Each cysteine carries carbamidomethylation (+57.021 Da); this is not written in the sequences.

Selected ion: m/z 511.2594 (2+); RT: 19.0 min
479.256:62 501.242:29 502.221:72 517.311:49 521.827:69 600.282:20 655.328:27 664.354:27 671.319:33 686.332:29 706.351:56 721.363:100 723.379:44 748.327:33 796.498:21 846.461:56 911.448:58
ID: DGKGM[+15.9949]IAWK (0.90)
PTMs: oxidation on M5
Calculated monoisotopic mass: 1020.5063 Da
Mass error: -2.0 ppm
Share of listed intensity explained: 29%
Bond coverage: 3 of 8
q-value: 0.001
Measured neutral mass: 1020.504 Da
Peak annotations:
mz,ion
517.311,y4
600.282,b6-H2O
664.354,y5
671.319,b7-H2O
721.363,y6

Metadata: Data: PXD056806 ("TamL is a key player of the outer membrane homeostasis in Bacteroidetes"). Source organism: Flavobacterium johnsoniae. Experimental condition: medium: CYE medium. Protease used: trypsin. Instrument used: timsTOF Pro.